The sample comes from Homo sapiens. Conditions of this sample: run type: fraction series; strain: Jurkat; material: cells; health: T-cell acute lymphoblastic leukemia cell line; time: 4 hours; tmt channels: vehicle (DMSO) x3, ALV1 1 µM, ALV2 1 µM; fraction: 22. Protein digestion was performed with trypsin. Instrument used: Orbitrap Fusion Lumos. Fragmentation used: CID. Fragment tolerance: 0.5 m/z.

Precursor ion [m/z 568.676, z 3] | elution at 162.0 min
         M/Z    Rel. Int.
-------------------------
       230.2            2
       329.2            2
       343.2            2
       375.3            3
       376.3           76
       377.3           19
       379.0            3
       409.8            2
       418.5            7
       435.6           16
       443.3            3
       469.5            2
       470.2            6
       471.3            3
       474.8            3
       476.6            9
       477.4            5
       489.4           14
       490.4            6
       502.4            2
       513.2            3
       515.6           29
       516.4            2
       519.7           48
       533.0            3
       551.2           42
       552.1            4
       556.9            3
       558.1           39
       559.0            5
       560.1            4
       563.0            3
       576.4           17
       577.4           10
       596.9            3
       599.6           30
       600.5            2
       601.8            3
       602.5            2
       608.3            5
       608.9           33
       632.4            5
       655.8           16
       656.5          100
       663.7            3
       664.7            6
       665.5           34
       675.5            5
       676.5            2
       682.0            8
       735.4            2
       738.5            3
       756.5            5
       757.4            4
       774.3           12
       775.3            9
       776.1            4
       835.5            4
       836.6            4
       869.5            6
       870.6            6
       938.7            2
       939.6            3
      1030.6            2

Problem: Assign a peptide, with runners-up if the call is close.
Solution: (+229.16)-EALNVIC(+57.02)VSLK(+229.16)
Conf.: 0.99

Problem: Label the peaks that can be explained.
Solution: 376.3: y1+, 599.6: b9-H2O++, 515.6: b7++ or y7-H2O++, 377.3: y1+ 13C, 576.4: y3+, 435.6: b6++, 655.8: b10-H2O++, 489.4: y2+, 418.5: y5++, 869.5: b6+, 490.4: y2+ 13C, 675.5: y4+, 756.5: b5+, 835.5: y5+, 474.8: y6++, 676.5: y4+ 13C